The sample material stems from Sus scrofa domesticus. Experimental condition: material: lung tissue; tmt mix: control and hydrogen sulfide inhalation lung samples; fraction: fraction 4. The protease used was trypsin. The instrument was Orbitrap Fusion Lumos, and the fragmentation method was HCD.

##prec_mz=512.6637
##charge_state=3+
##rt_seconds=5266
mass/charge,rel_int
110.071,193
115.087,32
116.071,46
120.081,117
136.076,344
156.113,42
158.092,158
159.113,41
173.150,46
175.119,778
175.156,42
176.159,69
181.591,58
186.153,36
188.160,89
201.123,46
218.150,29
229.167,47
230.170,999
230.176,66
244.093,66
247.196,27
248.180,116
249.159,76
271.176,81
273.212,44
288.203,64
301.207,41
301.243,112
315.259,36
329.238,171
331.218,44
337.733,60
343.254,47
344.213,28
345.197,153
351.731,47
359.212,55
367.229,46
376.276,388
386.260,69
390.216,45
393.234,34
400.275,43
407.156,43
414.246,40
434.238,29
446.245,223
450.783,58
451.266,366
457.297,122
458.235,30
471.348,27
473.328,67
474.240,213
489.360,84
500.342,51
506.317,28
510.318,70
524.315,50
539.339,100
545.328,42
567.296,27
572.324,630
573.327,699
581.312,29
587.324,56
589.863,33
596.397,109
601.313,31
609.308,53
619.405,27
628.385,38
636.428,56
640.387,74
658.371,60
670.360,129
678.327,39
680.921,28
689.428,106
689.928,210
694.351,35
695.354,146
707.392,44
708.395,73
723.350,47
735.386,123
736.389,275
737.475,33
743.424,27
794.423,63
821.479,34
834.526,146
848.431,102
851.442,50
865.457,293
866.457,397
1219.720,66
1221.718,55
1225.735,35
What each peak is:
- y1 +K[+229.1629], 376.276
- y2 +I, 489.360
- y3 +F, 636.428
- y4 +T, 737.475
- y5 +P, 834.526
- y6²⁺ +K[+229.1629], 596.397
- b1 +[+229.1629]-D, 345.197
- b2²⁺ +K[+229.1629], 351.731
- b4²⁺ +PT, 450.783
- b5²⁺ +F, 524.315
- y2-H2O, 471.348
- y3-NH3, 619.405
- imm F, 120.081
- intact tag, 230.170
Call: [+229.1629]-DK[+229.1629]PTFIK[+229.1629]
Match probability: 90%
Mods: a TMT 6/10/11-plex tag on the N-terminus, a TMT 6/10/11-plex tag on K2 and a TMT 6/10/11-plex tag on K7
Calculated monoisotopic mass: 1534.9691 Da
Measured neutral mass: 1534.969 Da
Order not shown by the fragments: none